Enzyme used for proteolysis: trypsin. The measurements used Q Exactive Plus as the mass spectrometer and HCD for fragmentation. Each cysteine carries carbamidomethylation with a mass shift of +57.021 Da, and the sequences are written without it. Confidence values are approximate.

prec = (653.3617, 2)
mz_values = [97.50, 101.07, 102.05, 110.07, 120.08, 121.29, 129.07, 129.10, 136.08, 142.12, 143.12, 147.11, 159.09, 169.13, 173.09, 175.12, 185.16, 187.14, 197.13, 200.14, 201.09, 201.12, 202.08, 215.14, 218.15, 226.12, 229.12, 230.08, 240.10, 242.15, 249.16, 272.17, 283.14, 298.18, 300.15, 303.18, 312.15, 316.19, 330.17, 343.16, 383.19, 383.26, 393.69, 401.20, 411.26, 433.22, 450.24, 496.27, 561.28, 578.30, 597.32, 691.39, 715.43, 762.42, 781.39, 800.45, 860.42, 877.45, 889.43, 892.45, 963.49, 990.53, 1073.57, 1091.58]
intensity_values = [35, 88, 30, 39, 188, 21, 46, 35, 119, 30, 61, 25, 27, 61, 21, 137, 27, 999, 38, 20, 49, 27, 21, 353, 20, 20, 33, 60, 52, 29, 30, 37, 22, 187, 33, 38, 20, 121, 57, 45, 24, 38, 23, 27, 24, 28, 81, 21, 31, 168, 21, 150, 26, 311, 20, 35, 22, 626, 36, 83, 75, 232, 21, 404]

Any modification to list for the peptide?
No.

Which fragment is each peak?
175.12 is y1, 303.18 is y2, 450.24 is y3, 578.30 is y4, 691.39 is y5, 762.42 is y6, 877.45 is y7, 990.53 is y8, 1091.58 is y9, 215.14 is b2, 316.19 is b3, 433.22 is y3-NH3, 561.28 is y4-NH3, 860.42 is y7-NH3, 1073.57 is y9-H2O, 197.13 is b2-H2O, 298.18 is b3-H2O, 411.26 is b4-H2O, 597.32 is b6-H2O, 187.14 is a2, 201.12 is internal-ID-CO, 229.12 is internal-ID, 242.15 is internal-IQ, 300.15 is internal-IDA, 312.15 is internal-TID-H2O, 330.17 is internal-TID, 401.20 is internal-TIDA, 101.07 is imm. Q, 120.08 is imm. F

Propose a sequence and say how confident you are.
TLTIDAIQFQR, probability 0.99

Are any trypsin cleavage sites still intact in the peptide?
None.

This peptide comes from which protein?
Carnitine O-palmitoyltransferase 2, mitochondrial (Cpt2, P52825), residues 440 to 450.

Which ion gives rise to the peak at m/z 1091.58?
m/z 1091.58: y9, the last 9 residues (TIDAIQFQR), charge 1+.

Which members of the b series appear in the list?
b2 and b3.